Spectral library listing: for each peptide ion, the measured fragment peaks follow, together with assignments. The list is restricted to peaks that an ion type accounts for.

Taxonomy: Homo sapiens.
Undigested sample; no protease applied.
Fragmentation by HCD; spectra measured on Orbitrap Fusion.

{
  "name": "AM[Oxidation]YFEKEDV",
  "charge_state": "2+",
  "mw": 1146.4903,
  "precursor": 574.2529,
  "peaks": [[84.0445, 0.16, "E-H2O immonium"], [84.0810, 1.00, "K-NH3 immonium"], [102.0551, 0.10, "E immonium"], [118.0868, 0.25, "y1"], [120.0812, 0.24, "F immonium"], [136.0763, 0.55, "Y immonium"], [155.0823, 0.26, "b2-CH4SO"], [219.0811, 0.59, "b2"], [233.1144, 0.16, "y2"], [373.1730, 0.09, "int(KED)"], [382.1461, 0.18, "b3"], [440.1814, 0.09, "int(YFE)"], [490.2539, 0.36, "y4"], [515.7177, 0.39, "b8^2"], [538.7352, 0.08, "y8^2"], [542.2583, 0.23, "parent-CH4SO^2"], [619.2974, 0.20, "y5"], [766.3660, 0.36, "y6"], [915.4000, 0.14, "b7"], [916.4061, 0.15, "b7 13C"], [929.4308, 0.96, "y7"], [1030.4330, 0.25, "b8"]]
}
Confidence: 0.99